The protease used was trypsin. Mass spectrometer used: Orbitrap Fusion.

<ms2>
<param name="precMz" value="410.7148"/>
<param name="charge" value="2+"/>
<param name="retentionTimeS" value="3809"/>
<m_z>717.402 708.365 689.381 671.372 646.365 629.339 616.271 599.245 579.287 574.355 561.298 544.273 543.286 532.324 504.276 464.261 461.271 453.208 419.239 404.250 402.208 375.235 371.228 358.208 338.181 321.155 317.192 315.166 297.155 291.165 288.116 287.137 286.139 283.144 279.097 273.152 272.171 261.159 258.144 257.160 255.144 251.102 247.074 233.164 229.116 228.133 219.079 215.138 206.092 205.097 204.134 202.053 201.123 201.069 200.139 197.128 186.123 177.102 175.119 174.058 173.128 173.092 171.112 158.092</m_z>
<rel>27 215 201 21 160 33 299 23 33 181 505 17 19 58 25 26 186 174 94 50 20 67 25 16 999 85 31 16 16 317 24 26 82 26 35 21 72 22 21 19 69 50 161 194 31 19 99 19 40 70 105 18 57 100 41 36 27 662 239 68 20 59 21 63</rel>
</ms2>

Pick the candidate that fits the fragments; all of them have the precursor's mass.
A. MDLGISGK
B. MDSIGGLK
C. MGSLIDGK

Candidate A. Matched ions (b and y): 7 for A, 3 for B and 2 for C.

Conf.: 99%
Peaks accounted for: [(291.165, "y3"), (689.381, "y7"), (461.271, "y5"), (574.355, "y6"), (247.074, "b2"), (204.134, "y2"), (219.079, "a2"), (286.139, "internal-DLG"), (404.250, "y4"), (186.123, "y2-H2O"), (371.228, "internal-LGIS"), (258.144, "internal-GIS"), (273.152, "y3-H2O"), (671.372, "y7-H2O"), (315.166, "internal-GISG")]
Apparently also in the isolation window: TANIFPR (2+, m/z 409.73): b2 173.092, y1 175.119, y2 272.171, b3 287.137, y3 419.239, y4 532.324, y5 646.365, y6 717.402